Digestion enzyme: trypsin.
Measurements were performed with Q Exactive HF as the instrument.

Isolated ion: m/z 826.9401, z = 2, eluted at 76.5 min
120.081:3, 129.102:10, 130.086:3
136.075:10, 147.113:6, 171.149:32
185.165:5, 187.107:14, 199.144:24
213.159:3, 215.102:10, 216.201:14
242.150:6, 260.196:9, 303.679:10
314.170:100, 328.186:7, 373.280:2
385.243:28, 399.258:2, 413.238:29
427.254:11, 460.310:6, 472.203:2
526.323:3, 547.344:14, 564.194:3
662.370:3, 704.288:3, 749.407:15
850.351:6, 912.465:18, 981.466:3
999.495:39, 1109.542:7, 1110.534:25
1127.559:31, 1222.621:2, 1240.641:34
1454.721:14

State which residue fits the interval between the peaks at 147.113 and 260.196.
Difference 113.083, in line with leucine or isoleucine (L/I) (residue mass 113.084).

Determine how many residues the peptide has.
A total of 15 residues.

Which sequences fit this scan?
VVDVIQSYSDSSIIK - almost certain, 99%

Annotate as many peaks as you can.
ion	m/z
y1-H2O	129.102
y1-NH3	130.086
imm. Y	136.075
y1	147.113
a2	171.149
int(VI-CO)	185.165
int(VD-CO)	187.107
b2	199.144
int(VI)	213.159
int(VD)	215.102
int(IQ)	242.150
y2	260.196
b3	314.170
int(DVI)	328.186
y3	373.280
a4	385.243
b4	413.238
int(VDVI)	427.254
y4	460.310
b5	526.323
y5	547.344
y6	662.370
y7	749.407
y8	912.465
y9	999.495
y10-H2O	1109.542
y10-NH3	1110.534
y10	1127.559
y11-H2O	1222.621
y11	1240.641
y13	1454.721

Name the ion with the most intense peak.
The peak at m/z 314.170 is assigned to b3, which represents the first 3 residues (VVD), charge 1+.

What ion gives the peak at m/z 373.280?
m/z 373.280 is identified as y3, representing the last 3 residues (IIK), charge 1+.

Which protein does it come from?
HlyD family efflux transporter periplasmic adaptor subunit (IGS65_006445, A0AAX1K0S8), residues 58 to 72.

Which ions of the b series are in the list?
b2, b3, b4 and b5.